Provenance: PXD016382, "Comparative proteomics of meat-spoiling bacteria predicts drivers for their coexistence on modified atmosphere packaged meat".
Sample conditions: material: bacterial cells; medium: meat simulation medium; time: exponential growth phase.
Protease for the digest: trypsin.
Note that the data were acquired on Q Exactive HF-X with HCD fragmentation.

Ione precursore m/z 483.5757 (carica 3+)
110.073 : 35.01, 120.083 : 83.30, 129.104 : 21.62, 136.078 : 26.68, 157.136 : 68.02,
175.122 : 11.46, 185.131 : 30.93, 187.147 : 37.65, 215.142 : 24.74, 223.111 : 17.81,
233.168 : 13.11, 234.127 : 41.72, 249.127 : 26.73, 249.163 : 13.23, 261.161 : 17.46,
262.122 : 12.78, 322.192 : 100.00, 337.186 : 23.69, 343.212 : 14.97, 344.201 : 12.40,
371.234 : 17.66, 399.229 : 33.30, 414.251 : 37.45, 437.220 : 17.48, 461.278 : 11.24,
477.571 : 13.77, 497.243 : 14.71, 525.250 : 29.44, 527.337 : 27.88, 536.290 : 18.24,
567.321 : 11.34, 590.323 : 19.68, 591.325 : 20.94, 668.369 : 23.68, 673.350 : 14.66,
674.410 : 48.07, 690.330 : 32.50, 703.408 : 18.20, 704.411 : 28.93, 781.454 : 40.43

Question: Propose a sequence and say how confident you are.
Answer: QGTLDFNHVDFR
How sure: firm

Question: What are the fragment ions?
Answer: 175.122 y1, 322.192 y2, 437.220 y3, 536.290 y4, 673.350 y5, 525.250 y8^2, 497.243 b5-H2O, 477.571 p-H2O^3, 110.073 Imm-H, 120.083 Imm-F
Likely co-fragmented peptide: NFIESLGGK, 2+, precursor 482.76. Ions: 261.161 y3, 262.122 b2, 461.278 y5, 590.323 y6, 703.408 y7